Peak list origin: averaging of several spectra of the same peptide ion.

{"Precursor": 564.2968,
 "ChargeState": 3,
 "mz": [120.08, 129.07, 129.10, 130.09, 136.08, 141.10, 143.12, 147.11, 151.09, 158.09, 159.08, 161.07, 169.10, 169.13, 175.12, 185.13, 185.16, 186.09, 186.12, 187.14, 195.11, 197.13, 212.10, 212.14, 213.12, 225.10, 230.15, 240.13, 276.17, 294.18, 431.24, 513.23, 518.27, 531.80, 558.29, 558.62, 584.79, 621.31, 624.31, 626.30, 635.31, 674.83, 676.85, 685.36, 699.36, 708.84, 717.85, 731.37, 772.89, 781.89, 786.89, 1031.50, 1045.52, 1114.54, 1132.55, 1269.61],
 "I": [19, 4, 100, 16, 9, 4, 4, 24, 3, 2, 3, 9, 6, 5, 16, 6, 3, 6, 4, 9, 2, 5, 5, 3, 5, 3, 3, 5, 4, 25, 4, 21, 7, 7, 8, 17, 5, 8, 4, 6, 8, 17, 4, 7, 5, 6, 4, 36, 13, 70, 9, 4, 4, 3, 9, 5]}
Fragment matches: Imm-F at 120.08, y(1)-18 at 129.10, y(1)-17 at 130.09, y(1) at 147.11, b(2)-18 at 212.14, b(2)-17 at 213.12, int(SH) at 225.10, b(2) at 230.15, y(2)-18 at 276.17, y(2) at 294.18, y(3) at 431.24, y(4) at 518.27, prec-18^3+ at 558.29, prec-17^3+ at 558.62, y(10)^2+ at 624.31, y(11)^2+ at 674.83, b(12)^2+ at 699.36, y(12)^2+ at 731.37, b(13)^2+ at 772.89, y(13)^2+ at 781.89
Top candidate: KTITIRDESESHFK, probability 0.99
Mods: none
Explained intensity: 63%
Cleavages seen: 8 of 13

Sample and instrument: Derived from Escherichia coli. Fragmentation technique: HCD.